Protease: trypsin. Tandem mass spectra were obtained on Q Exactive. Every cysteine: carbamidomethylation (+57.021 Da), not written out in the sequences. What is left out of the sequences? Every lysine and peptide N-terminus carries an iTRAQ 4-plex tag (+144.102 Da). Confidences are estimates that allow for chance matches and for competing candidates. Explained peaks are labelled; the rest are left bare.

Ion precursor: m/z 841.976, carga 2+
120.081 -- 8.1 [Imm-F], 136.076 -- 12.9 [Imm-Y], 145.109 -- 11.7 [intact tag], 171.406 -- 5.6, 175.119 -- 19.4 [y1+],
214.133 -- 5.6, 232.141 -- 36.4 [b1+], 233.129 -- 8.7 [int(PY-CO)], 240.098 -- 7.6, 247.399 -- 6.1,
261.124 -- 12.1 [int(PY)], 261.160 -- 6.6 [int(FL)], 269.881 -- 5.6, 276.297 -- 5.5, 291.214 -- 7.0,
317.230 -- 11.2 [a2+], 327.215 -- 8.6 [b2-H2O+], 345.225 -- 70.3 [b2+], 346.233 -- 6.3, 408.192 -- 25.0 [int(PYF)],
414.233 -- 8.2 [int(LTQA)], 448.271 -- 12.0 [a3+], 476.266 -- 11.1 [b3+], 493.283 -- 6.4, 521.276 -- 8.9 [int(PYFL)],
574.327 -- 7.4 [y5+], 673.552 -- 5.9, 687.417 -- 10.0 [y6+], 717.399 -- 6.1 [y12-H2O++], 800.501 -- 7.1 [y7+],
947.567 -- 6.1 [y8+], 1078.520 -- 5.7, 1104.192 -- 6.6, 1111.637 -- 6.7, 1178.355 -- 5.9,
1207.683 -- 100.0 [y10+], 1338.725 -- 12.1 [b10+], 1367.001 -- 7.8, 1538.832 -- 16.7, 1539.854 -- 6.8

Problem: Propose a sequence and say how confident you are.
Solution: SLMPYFLLTQAVR
P(correct): 99%

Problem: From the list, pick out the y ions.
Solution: y1, y5, y6, y7, y8 and y10.

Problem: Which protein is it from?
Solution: 26S proteasome non-ATPase regulatory subunit 3 (Psmd3, P14685), residues 352 to 364.